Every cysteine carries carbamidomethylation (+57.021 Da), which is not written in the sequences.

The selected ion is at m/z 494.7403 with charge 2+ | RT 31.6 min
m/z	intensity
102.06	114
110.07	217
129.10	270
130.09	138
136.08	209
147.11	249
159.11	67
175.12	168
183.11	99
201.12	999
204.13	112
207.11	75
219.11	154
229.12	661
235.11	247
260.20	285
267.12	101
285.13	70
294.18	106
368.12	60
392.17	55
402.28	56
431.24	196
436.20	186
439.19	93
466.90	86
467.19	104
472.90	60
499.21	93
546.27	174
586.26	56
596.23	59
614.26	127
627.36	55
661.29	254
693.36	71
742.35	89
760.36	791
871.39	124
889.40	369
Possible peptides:
* VEVDDHFK (99%)
Modifications: none; Elemental formula: C44H65N11O15; Mass error: -0.1 ppm; Share of listed intensity explained: 69%; Bond coverage: 7 of 7; Protein match: Dihydrolipoyl dehydrogenase (AXG93_2015s1160, A0A176W2X0); Location: 348-355; Organism: Marchantia polymorpha; Residues whose order the peaks leave open: none
Interpreted peaks: 201.12 -> a2, 760.36 -> y6, 229.12 -> b2, 889.40 -> y7, 129.10 -> y1-H2O, 661.29 -> y5, 147.11 -> y1, 110.07 -> imm(H), 431.24 -> y3, 436.20 -> y7-H2O²⁺, 546.27 -> y4, 130.09 -> y1-NH3, 871.39 -> y7-H2O, 102.06 -> imm(E), 294.18 -> y2, 467.19 -> internal VDDH, 742.35 -> y6-H2O, 285.13 -> internal HF, 368.12 -> internal DDH

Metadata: The sample was taken from Marchantia polymorpha. Recorded for this sample: run type: fraction series; material: thallus with rhizoids; pooled conditions: Tak-1, Tak-2, Mpfer-1, Mpmri-1; extract: strong cation exchange fractionation; fraction: SCX fraction 8. For digestion, trypsin was used. Acquisition details: instrument Q Exactive Plus, fragmentation HCD.